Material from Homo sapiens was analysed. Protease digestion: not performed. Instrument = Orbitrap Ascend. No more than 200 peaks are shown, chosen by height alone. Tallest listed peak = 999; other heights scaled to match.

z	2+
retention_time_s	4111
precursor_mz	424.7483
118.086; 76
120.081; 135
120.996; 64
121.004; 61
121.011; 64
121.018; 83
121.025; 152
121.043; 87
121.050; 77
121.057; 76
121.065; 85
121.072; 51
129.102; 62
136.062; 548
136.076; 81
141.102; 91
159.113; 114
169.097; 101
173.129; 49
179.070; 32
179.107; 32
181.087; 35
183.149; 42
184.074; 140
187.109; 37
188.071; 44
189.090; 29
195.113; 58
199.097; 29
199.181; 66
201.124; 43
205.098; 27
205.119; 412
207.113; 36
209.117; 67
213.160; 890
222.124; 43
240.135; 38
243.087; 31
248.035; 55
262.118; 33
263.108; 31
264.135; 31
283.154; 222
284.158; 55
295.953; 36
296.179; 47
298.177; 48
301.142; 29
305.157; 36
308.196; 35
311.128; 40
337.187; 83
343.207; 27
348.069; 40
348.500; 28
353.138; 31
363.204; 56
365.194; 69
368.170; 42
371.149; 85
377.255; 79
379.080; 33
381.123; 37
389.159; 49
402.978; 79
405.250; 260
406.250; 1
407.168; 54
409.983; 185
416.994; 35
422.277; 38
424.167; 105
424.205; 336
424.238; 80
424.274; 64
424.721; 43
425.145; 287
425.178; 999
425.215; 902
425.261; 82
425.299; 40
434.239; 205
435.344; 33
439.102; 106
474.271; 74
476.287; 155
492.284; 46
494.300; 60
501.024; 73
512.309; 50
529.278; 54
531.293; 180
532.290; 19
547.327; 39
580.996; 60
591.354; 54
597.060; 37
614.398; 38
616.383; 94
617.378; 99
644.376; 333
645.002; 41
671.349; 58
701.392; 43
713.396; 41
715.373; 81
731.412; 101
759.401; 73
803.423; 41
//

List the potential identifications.
APAPPPLSV
Estimated confidence: almost certain
Lower-ranked matches: none

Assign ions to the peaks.
y1 at 118.086, y2 at 205.119, y5 at 512.309, b2 at 169.097, b3 at 240.135, b4 at 337.187, b5 at 434.239, b6 at 531.293, b7 at 644.376, b8 at 731.412, y2-H2O at 187.109, y5-H2O at 494.300, y6-H2O at 591.354, b3-H2O at 222.124, b8-H2O at 713.396, a2 at 141.102, a7 at 616.383, internal PLS at 298.177, internal PPL at 308.196, internal PAPP at 363.204, internal PPPL at 405.250, internal PPPLS at 492.284, internal PPPL+i at 406.250

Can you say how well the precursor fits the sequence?
That is an error of +2.0 ppm, since the calculated m/z is 424.7475.

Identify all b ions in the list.
b2, b3, b4, b5, b6, b7 and b8.

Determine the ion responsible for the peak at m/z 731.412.
For m/z 731.412, the assignment is b8: the first 8 residues (APAPPPLS), charge 1+.